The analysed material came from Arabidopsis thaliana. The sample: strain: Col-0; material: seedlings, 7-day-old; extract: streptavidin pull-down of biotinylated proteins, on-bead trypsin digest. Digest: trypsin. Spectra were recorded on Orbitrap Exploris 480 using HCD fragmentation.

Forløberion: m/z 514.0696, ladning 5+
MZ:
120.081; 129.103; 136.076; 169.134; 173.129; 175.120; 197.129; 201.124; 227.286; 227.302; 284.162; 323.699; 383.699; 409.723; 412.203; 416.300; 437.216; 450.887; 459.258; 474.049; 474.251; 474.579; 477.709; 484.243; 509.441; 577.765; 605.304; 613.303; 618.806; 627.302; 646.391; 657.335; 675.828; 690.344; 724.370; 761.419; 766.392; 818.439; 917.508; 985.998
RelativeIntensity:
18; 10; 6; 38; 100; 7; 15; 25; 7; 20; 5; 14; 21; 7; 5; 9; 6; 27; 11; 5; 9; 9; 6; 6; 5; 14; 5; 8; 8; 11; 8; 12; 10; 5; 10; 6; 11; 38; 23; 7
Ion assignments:
a(2): 173.129
y(7): 818.439
internal-PV-28: 169.134
b(2): 201.124
y(8): 917.508
internal-PV: 197.129
y(5)^2: 323.699
y(17)^3: 657.335
y(8)^2: 459.258
y(1)-18: 129.103
y(3): 416.300
y(21)^5 isotope: 474.251
y(5): 646.391
y(7)^2: 409.723
y(6): 761.419
imm Y: 136.076
internal-PVS: 284.162
y(21)^5: 474.049
Suggested sequence: SLPVSLSDSHYLHNVVGDTEIRK, 0.90
Formula: C112H180N32O37 | Calculated monoisotopic mass: 2565.3187 Da | Error: -2.8 ppm | Intensity explained: 60% | Cleavages seen: 7 of 22 | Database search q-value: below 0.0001